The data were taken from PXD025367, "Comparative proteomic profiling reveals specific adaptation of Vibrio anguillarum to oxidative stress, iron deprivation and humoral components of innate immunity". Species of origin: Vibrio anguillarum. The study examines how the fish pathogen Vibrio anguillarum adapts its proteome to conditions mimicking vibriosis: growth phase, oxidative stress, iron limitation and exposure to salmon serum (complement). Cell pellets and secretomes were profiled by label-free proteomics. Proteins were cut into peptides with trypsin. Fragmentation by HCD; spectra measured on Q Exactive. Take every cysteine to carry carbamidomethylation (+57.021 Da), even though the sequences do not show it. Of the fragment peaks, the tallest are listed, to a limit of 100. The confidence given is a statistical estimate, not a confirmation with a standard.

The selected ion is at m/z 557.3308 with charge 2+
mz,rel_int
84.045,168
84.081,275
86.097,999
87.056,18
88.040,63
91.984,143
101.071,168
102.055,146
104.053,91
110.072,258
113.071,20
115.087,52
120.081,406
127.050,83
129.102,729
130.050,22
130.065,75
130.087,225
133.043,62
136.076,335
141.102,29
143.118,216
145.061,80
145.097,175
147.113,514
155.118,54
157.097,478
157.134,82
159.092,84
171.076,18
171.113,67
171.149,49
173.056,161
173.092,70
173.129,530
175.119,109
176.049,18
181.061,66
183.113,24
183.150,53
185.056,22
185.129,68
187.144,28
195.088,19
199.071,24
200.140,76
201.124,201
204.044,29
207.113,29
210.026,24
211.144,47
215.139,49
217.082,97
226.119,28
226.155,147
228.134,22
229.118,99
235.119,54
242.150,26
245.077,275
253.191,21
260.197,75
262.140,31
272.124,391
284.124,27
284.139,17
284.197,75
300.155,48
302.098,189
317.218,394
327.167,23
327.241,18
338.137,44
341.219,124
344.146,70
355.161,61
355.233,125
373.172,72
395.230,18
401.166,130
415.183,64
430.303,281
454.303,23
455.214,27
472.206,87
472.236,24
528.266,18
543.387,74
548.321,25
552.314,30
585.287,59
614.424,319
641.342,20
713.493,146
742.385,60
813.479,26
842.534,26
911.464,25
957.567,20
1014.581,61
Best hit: VGDEVAIIGIK
Est. probability: 99%
Theoretical neutral mass: 1112.6441 Da
Intensity explained: 63%
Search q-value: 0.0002
Source protein: Elongation factor Tu (tuf, A0A191W0Y9)
Species: Vibrio anguillarum
Precursor neutral mass: 1112.647 Da
Order not fixed by the main ion series: none
Fragment matches: immonium E-H2O at 84.045; immonium K-NH3 at 84.081; immonium L/I at 86.097; immonium D at 88.040; immonium E at 102.055; a2 at 129.102; y1-NH3 at 130.087; internal-VA-CO at 143.118; internal-GD-CO at 145.061; y1 at 147.113; b2 at 157.097; internal-AI-CO at 157.134; internal-VA at 171.113; internal-GD at 173.056; internal-AI at 185.129; internal-EV-CO at 201.124; internal-DE-CO at 217.082; internal-EV at 229.118; internal-DE at 245.077; y2 at 260.197; b3 at 272.124; internal-VAI at 284.197; internal-EVA at 300.155; internal-GDE at 302.098; y3 at 317.218; internal-DEV at 344.146; internal-AIIG at 355.233; a4 at 373.172; b4 at 401.166; internal-DEVA at 415.183; y4 at 430.303; y5 at 543.387; precursor-H2O^2+ at 548.321; y6 at 614.424; y7 at 713.493; y8 at 842.534; y9 at 957.567; y10 at 1014.581